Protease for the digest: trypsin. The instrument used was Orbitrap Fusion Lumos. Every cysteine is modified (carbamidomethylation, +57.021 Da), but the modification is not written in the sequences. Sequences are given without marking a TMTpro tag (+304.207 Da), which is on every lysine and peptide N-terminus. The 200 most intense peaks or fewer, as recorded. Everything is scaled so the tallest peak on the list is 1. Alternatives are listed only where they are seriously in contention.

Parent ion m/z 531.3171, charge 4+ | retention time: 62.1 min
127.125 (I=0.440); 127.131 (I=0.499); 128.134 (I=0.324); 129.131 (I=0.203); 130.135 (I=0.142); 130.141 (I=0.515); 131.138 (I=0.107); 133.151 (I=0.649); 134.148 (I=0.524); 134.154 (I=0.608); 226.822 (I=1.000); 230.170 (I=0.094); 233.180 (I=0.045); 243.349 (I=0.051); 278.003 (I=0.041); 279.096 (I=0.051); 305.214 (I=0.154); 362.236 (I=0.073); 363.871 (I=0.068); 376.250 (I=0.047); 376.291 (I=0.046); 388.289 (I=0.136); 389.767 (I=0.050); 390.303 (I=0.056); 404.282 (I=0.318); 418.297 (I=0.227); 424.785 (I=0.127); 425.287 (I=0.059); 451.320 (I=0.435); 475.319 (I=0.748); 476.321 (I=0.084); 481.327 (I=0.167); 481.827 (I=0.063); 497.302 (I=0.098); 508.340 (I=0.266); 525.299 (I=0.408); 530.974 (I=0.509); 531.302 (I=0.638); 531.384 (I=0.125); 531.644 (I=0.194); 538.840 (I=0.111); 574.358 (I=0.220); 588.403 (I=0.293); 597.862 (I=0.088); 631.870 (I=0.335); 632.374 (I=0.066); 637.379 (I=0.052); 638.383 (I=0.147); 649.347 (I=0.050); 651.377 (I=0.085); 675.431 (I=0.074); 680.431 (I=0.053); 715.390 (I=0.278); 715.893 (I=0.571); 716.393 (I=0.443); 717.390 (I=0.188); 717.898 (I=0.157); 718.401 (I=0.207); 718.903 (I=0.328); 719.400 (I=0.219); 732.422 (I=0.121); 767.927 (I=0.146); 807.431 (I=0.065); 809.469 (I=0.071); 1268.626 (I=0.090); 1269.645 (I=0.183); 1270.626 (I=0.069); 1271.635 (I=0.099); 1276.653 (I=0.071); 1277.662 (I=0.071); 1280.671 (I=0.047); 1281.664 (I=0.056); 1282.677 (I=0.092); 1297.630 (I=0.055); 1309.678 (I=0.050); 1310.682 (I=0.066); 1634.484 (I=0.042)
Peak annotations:
mz,ion
424.785,y5(2+)
481.327,y6(2+)
538.840,y7(2+)
574.358,y8(2+)
631.870,y9(2+)
767.927,y12(2+)
404.282,b1
475.319,b2
588.403,b3
675.431,b4
715.893,y11-NH3(2+)
376.291,a1
305.214,tag ion
127.125,reporter
127.131,reporter
128.134,reporter
129.131,reporter
130.135,reporter
130.141,reporter
131.138,reporter
133.151,reporter
134.148,reporter
134.154,reporter
425.287,y5(2+) isotope
476.321,b2 isotope
481.827,y6(2+) isotope
632.374,y9(2+) isotope
716.393,y11-NH3(2+) isotope
ID: VAISGQDADLAGIKR
P(correct): 99%
Elemental formula: C80[13C]14H162N22[15N]4O28; Calculated mass: 2121.2403 Da; Matched intensity: 51%; Backbone bonds with an ion: 9 of 14; Measured neutral mass: 2121.239 Da; Residues whose order the peaks leave open: G5-Q6, A11-R15